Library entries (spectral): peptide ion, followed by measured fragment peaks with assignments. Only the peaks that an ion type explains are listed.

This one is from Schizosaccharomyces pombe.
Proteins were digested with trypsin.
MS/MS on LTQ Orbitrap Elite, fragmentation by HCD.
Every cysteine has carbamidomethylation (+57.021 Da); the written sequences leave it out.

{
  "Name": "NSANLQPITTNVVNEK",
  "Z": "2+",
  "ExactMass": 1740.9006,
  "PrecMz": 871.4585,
  "ms2": {"174.087": [14, "a2"], "186.087": [17, "int(AN)"], "200.139": [11, "int(NL-CO)"], "202.082": [74, "b2"], "228.134": [19, "int(NL)"], "242.150": [12, "int(LQ)"], "255.108": [20, "b3-H2O"], "273.119": [72, "b3"], "276.156": [16, "y2"], "299.170": [25, "int(ANL)"], "356.192": [44, "int(NLQ)"], "370.135": [33, "b4-NH3"], "386.205": [18, "int(SANL)"], "387.161": [149, "b4"], "390.198": [48, "y3"], "427.229": [20, "int(ANLQ)"], "472.250": [44, "a5"], "482.236": [27, "b5-H2O"], "483.219": [89, "b5-NH3"], "489.265": [41, "y4"], "500.246": [231, "b5"], "557.807": [13, "y10^2"], "588.331": [13, "y5"], "600.309": [17, "a6"], "610.295": [33, "b6-H2O"], "611.278": [148, "b6-NH3"], "612.828": [14, "y11-H2O^2"], "621.834": [12, "y11^2"], "626.348": [15, "int(PITTNV)"], "628.304": [170, "b6"], "702.380": [21, "y6"], "803.423": [34, "y7"], "838.438": [12, "b8"], "862.947": [54, "precursor-NH3^2"], "904.472": [82, "y8"], "1017.564": [19, "y9"], "1097.588": [25, "y10-NH3"], "1114.608": [999, "y10"], "1224.650": [18, "y11-H2O"], "1225.641": [78, "y11-NH3"], "1242.669": [163, "y11"], "1355.746": [72, "y12"], "1469.791": [45, "y13"]}
}
Estimated confidence: 0.99

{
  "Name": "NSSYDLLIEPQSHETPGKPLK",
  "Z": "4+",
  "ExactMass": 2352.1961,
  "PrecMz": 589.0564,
  "ms2": {"136.076": [39, "Imm-Y"], "147.113": [28, "y1"], "174.087": [76, "a2"], "199.181": [37, "int(LL-CO)"], "202.082": [78, "b2"], "215.140": [50, "int(IE-CO)"], "227.177": [28, "int(LL)"], "243.134": [75, "int(IE)"], "357.248": [75, "y3"], "366.132": [36, "int(SYD)"], "440.240": [142, "y12^3"], "520.953": [45, "y14^3"], "549.194": [33, "b5-H2O"], "550.183": [32, "b5-NH3"], "567.202": [83, "b5"], "579.254": [38, "int(PQSHE)"], "596.329": [28, "y16^3"], "639.422": [46, "y6"], "650.852": [50, "y12-H2O^2"], "659.859": [999, "y12^2"], "662.278": [98, "b6-H2O"], "663.259": [68, "b6-NH3"], "680.290": [165, "b6"], "715.374": [245, "y13-H2O^2"], "724.379": [303, "y13^2"], "775.356": [71, "b7-H2O"], "776.347": [86, "b7-NH3"], "780.922": [604, "y14^2"], "793.371": [128, "b7"], "837.467": [99, "y15^2"], "837.968": [117, "y15^2+i"], "906.452": [27, "b8"], "951.523": [55, "y17^2"]}
}
Estimated confidence: 0.99

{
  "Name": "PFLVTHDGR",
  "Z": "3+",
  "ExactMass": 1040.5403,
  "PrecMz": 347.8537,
  "ms2": {"120.080": [309, "Imm-F"], "175.119": [56, "y1"], "185.165": [226, "int(LV-CO)"], "201.123": [52, "int(VT)"], "213.160": [122, "int(LV)"], "217.134": [620, "a2"], "232.140": [394, "y2"], "233.164": [538, "int(FL-CO)"], "242.616": [249, "y4^2"], "245.129": [263, "b2"], "261.159": [449, "int(FL)"], "293.141": [507, "y5^2"], "330.143": [107, "y3-NH3"], "341.850": [81, "precursor-H2O^3"], "342.674": [516, "y6^2"], "358.214": [156, "b3"], "360.228": [89, "int(FLV)"], "399.216": [747, "y7^2"], "457.284": [40, "b4"], "463.745": [82, "y8-H2O^2"], "472.750": [610, "y8^2"], "484.226": [417, "y4"], "540.322": [51, "b5-H2O"], "585.273": [999, "y5"], "684.341": [738, "y6"]}
}
Estimated confidence: 0.99

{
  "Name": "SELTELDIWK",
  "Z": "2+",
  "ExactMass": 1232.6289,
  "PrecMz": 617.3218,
  "ms2": {"129.102": [14, "y1-H2O"], "130.085": [16, "y1-NH3"], "147.113": [63, "y1"], "159.092": [24, "Imm-W"], "187.144": [49, "int(LT-CO)"], "189.087": [530, "a2"], "197.129": [23, "int(LT-H2O)"], "215.139": [113, "int(LT)"], "217.082": [999, "b2"], "231.098": [18, "int(TE)"], "243.134": [14, "int(EL)"], "302.171": [10, "a3"], "312.155": [25, "b3-H2O"], "326.172": [27, "int(ELT-H2O)"], "330.165": [195, "b3"], "333.192": [157, "y2"], "344.181": [18, "int(ELT)"], "413.205": [45, "b4-H2O"], "431.214": [79, "b4"], "446.277": [63, "y3"], "452.745": [11, "y7^2"], "459.209": [29, "int(TELD)"], "500.279": [103, "y8-H2O^2"], "509.284": [74, "y8^2"], "542.248": [33, "b5-H2O"], "560.257": [13, "b5"], "561.304": [98, "y4"], "608.316": [201, "precursor-H2O^2"], "674.387": [211, "y5"], "770.362": [16, "b7-H2O"], "785.416": [31, "y6-H2O"], "788.361": [27, "b7"], "803.430": [403, "y6"], "883.435": [15, "b8-H2O"], "886.468": [26, "y7-H2O"], "904.477": [966, "y7"], "999.552": [47, "y8-H2O"], "1017.561": [763, "y8"], "1128.603": [22, "y9-H2O"]}
}
Estimated confidence: 0.99